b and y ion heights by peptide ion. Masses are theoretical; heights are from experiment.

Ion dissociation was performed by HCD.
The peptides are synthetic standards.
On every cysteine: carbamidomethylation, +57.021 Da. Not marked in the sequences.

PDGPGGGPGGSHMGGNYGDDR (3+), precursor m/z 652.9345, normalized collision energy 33
175.119	927	y1
213.087	484	b2
270.108	336	b3
290.146	999	y2
462.194	173	y4
487.210	130	b12^2
561.225	81	y10^2
625.258	245	y5
710.289	465	y14^2
738.800	208	y15^2
739.301	376	y6
749.321	133	b10
767.310	428	y16^2
795.821	502	y17^2
796.322	639	y7
836.353	156	b11
844.348	426	y18^2
853.344	979	y8
872.858	777	y19^2
930.372	474	y20^2
973.412	119	b12
984.384	649	y9
1121.443	213	y10

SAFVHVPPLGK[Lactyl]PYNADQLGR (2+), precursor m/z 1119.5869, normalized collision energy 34
175.119	902	y1
306.145	678	b3
405.213	316	b4
473.283	669	y4
542.272	999	b5
641.341	207	b6
1033.506	352	y9
1290.644	201	y11
1597.833	854	y14

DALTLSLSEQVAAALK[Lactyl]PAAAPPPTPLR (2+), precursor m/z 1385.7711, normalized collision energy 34
175.119	83	y1
300.155	57	b3
385.256	89	y3
401.203	80	b4
680.409	62	y6
777.462	838	y7
848.499	100	y8
930.478	52	b9
1087.626	999	y11
1157.605	79	b11
1287.742	305	y12
1400.826	206	y13
1471.863	235	y14
1542.900	124	y15
1613.937	254	y16
1713.006	71	y17

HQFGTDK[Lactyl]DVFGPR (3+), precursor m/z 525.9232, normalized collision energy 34
165.100	412	y3^2
175.119	981	y1
266.125	320	b2
272.172	138	y2
286.135	86	b5^2
329.193	399	y3
413.193	111	b3
476.262	999	y4
571.262	121	b5
575.330	373	y5
686.289	157	b6
690.357	468	y6
1001.432	247	b8

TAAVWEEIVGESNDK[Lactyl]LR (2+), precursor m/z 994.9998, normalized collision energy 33
173.092	198	b2
175.119	205	y1
244.129	521	b3
288.203	55	y2
343.198	109	b4
488.319	153	y3
529.277	84	b5
603.346	37	y4
658.320	83	b6
717.389	51	y5
787.362	78	b7
804.421	217	y6
900.446	48	b8
933.464	128	y7
990.485	999	y8
1089.553	611	y9
1202.638	257	y10
1331.680	290	y11
1460.723	267	y12
1646.802	264	y13
1745.870	30	y14

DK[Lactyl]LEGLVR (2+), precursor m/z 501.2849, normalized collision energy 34
175.119	210	y1
274.187	62	y2
316.150	375	b2
387.271	27	y3
429.234	67	b3
443.771	14	y7^2
444.293	327	y4
573.336	579	y5
686.420	999	y6

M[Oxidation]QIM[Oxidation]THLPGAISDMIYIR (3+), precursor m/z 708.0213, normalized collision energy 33
175.119	394	y1
276.101	215	b2
288.203	107	y2
387.667	152	b6^2
389.185	87	b3
451.266	188	y3
521.246	61	b9^2
536.221	60	b4
556.765	54	b10^2
564.350	142	y4
618.326	164	y11^2
695.391	416	y5
774.327	192	b6
810.418	228	y6
867.439	59	y15^2
887.411	154	b7
897.450	976	y7
923.981	47	y16^2
1010.534	266	y8
1081.571	127	y9
1112.523	93	b10
1138.593	339	y10
1235.645	999	y11
1348.729	67	y12

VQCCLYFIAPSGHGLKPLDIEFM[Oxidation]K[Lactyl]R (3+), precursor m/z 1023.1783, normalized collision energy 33
175.119	494	y1
228.134	829	b2
548.196	818	b4
669.339	174	y4
911.466	440	y6
957.001	999	y16^2
992.520	865	y17^2
1026.492	159	y7
1049.062	396	y18^2
1122.596	430	y19^2
1204.128	316	y20^2
1236.629	736	y9
1260.670	283	y21^2
1364.724	330	y10

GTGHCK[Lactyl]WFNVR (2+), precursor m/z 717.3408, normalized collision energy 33
159.076	47	b2
175.119	230	y1
274.187	72	y2
388.230	145	y3
461.251	54	y6^2
523.729	39	b8^2
535.299	309	y4
630.285	30	b10^2
721.378	856	y5
921.494	999	y6

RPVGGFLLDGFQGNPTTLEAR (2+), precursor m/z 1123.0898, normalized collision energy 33
175.119	217	y1
246.156	303	y2
254.161	19	b2
375.199	19	y3
410.251	24	b4
488.283	30	y4
614.341	25	b6
727.425	35	b7
729.878	24	b14^2
778.404	19	b15^2
787.431	76	y7
840.509	71	b8
955.536	939	b9
958.495	53	y9
1012.557	43	b10
1086.554	30	y10
1159.626	55	b11
1287.684	44	b12
1290.644	999	y12
1344.706	56	b13
1405.671	30	y13
1458.749	184	b14
1518.755	53	y14
1892.950	23	y18
1992.019	30	y19

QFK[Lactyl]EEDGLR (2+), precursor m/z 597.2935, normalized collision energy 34
175.119	472	y1
276.134	106	b2
288.203	117	y2
345.224	596	y3
459.730	81	y7^2
460.251	220	y4
476.250	72	b3
533.264	36	y8^2
589.294	544	y5
718.337	999	y6
906.384	133	b7
918.453	727	y7
1065.521	120	y8

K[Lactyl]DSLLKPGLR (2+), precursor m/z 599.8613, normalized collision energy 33
175.119	284	y1
316.150	367	b2
345.224	62	y3
398.774	45	y7^2
403.182	377	b3
442.277	999	y4
499.803	89	y9^2
516.266	108	b4
570.372	521	y5
629.350	72	b5
683.456	440	y6
796.540	159	y7
883.572	487	y8
998.599	257	y9

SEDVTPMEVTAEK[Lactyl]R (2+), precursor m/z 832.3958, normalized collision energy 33
175.119	51	y1
217.082	114	b2
332.109	302	b3
375.235	80	y2
431.177	45	b4
504.278	24	y3
532.225	66	b5
566.787	67	y9^2
575.315	38	y4
617.311	25	y10^2
676.362	117	y5
775.431	122	y6
904.473	100	y7
1035.514	69	y8
1132.567	999	y9
1233.614	235	y10
1332.683	30	y11
1447.710	29	y12

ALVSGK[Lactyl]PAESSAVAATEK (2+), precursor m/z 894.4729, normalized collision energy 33
147.113	148	y1
185.128	445	b2
284.197	217	b3
377.203	151	y3
428.250	80	b5
448.240	94	y4
519.277	263	y5
689.383	119	y7
1063.527	85	y11
1160.579	999	y12